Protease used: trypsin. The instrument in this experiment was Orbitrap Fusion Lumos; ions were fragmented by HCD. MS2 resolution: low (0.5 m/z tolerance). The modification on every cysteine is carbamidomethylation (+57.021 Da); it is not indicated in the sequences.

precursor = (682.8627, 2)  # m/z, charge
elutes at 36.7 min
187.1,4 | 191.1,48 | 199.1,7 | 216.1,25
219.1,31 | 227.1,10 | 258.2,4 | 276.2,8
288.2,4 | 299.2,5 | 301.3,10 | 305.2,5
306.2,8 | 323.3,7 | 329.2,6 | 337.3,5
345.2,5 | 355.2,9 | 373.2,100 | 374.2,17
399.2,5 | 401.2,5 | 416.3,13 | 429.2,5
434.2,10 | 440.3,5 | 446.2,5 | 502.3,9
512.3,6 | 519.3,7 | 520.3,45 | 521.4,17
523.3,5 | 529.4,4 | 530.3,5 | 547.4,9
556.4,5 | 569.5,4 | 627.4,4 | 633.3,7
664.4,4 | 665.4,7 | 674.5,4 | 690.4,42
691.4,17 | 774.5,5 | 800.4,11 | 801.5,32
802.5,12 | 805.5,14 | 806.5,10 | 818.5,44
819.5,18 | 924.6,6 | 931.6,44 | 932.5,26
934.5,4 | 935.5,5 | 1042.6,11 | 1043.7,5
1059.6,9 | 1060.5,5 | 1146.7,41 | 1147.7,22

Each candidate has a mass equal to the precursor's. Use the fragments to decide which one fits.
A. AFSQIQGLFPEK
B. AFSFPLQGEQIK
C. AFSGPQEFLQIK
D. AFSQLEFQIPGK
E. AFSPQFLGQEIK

Option A. Series b and y, matched ions: 14 for A, 5 for B, 5 for C, 11 for D and 5 for E.

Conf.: 0.99
Explained peaks:
ion	m/z
y3	373.2
a2	191.1
y4	520.3
y7	818.5
y8	931.6
y6	690.4
y10	1146.7
y7-NH3	801.5
b2	219.1
y8 isotope	932.5
y10 isotope	1147.7
y7 isotope	819.5
y6 isotope	691.4
y3 isotope	374.2
y4 isotope	521.4
b4-H2O	416.3
y7-NH3 isotope	802.5
y7-H2O	800.4
y9-NH3	1042.6
b4	434.2
y4-H2O	502.3
b5	547.4
y9	1059.6
y3-H2O	355.2
b3	306.2
y2	276.2
y5	633.3
a5	519.3
y9 isotope	1060.5
y9-NH3 isotope	1043.7
y2-H2O	258.2
b5-H2O	529.4
b3-H2O	288.2